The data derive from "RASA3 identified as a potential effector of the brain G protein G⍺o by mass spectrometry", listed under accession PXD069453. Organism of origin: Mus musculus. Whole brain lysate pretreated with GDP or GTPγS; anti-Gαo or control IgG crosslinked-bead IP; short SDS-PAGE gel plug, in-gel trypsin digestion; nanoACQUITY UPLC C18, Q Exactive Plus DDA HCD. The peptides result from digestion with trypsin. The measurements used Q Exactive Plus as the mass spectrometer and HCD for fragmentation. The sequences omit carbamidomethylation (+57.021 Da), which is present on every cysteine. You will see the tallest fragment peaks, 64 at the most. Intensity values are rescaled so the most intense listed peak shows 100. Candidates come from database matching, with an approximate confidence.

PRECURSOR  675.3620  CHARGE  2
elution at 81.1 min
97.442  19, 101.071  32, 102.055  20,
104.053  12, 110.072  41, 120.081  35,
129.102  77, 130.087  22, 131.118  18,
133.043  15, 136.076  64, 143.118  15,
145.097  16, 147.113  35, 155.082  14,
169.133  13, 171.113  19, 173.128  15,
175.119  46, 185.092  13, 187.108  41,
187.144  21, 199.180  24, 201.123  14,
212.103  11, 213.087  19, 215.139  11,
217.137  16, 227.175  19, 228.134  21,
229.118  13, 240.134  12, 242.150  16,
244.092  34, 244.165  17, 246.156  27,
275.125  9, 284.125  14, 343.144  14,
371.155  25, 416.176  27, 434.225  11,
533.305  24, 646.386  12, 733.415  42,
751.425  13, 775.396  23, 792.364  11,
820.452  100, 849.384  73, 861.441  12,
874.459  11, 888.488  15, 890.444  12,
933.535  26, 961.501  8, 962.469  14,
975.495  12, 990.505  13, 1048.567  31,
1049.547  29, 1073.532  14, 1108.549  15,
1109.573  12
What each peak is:
m/z 820.45: y8
m/z 175.12: y1
m/z 733.42: y7
m/z 101.07: immonium Q
m/z 1048.57: y10
m/z 246.16: y2
m/z 416.18: b4
m/z 933.54: y9
m/z 533.31: y5
m/z 145.10: a2
m/z 155.08: b2-H2O
m/z 284.13: b3-NH3
m/z 646.39: y6
Leading candidate: ATQDISSLSLSAR at M+1 90%
Modifications: none | Elemental formula: C55H97N17O22 | Matched intensity: 28% | Bonds covered: 8 of 12 | Order not shown by the fragments: A1-Q3, S9-S11